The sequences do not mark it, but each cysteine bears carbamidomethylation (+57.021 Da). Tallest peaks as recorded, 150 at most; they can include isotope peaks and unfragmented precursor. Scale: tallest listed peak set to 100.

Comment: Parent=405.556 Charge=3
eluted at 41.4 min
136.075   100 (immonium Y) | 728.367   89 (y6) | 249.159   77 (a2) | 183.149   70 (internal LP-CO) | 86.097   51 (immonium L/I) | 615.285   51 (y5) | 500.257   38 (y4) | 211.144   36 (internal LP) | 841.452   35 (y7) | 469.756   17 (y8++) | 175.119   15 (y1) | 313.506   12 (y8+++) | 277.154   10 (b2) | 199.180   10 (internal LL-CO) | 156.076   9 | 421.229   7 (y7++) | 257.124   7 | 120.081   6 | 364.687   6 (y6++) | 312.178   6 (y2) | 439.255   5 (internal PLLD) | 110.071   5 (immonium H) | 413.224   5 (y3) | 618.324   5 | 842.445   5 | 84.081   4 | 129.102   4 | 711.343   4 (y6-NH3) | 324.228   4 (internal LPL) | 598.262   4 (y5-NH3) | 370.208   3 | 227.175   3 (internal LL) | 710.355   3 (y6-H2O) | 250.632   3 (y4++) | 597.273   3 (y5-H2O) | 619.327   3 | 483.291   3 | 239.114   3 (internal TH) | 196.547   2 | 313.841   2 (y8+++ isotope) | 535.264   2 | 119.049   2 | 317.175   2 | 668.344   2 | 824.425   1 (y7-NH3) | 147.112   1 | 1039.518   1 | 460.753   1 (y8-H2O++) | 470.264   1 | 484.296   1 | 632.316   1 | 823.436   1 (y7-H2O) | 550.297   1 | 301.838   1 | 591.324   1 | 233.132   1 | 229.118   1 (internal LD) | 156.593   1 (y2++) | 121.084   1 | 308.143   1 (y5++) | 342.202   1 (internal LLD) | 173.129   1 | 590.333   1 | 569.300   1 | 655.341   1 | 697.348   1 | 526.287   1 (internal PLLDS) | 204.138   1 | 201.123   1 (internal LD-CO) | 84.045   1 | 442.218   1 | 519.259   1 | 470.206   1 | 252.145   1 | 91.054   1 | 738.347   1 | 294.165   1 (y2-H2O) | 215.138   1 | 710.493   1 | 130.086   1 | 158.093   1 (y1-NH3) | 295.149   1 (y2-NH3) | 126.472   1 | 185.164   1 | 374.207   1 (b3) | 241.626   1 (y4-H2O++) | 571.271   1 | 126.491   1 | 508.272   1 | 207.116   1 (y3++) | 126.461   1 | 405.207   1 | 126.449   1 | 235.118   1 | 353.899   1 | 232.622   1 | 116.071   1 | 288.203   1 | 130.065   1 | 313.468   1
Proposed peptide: YLPLLDSTHR
How sure: 99%
Mods: none
Chemical formula: C55H87N15O16
Backbone bonds with an ion: 8 of 9
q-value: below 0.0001
Protein: Uncharacterized protein (SMACR_01970, A0A8S8ZLX3)
Stretches of unproven order: Y1-L2

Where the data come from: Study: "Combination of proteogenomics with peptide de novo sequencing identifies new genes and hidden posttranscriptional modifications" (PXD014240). Origin (species): Sordaria macrospora. Peptides were generated by digestion with trypsin.